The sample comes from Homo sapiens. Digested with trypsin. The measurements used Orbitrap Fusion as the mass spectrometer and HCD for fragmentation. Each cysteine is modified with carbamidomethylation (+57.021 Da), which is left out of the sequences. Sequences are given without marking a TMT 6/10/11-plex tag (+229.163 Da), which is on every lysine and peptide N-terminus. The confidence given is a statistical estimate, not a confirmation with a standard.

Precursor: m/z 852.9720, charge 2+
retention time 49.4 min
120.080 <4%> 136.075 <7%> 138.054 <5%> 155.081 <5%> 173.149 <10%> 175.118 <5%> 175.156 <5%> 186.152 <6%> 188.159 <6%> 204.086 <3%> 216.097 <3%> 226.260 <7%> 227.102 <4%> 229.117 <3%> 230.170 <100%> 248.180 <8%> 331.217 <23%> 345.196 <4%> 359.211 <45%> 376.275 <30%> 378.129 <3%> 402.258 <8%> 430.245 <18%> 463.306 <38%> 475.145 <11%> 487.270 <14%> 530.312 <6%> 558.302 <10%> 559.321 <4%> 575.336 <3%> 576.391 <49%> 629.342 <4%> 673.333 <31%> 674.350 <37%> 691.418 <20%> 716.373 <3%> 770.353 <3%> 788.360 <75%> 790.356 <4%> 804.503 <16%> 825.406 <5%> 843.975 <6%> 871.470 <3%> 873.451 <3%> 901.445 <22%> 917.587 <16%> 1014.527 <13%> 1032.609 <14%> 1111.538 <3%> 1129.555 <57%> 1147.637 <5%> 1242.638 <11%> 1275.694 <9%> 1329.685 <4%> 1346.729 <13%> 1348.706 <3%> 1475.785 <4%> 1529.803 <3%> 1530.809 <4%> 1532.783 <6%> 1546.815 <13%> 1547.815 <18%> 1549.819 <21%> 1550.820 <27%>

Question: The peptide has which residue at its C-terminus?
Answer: Lysine, i.e. K.

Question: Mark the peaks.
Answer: 376.275 y1; 463.306 y2; 576.391 y3; 691.418 y4; 804.503 y5; 917.587 y6; 1032.609 y7; 1147.637 y8; 1275.694 y10; 1346.729 y11; 359.211 b1; 430.245 b2; 487.270 b3; 558.302 b4; 673.333 b5; 788.360 b6; 901.445 b7; 1014.527 b8; 1129.555 b9; 1242.638 b10; 629.342 y10-H2O^2; 770.353 b6-H2O; 1111.538 b9-H2O; 331.217 a1; 402.258 a2; 530.312 a4; 873.451 a7; 843.975 precursor-H2O^2; 229.117 int DI; 230.170 tag ion

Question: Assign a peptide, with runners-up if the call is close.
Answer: EAGADDILDISK (99%)

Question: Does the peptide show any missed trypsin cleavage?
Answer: It has none.

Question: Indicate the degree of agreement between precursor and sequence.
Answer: The calculated m/z equals 852.9746; accordingly, the error equals -3.1 ppm.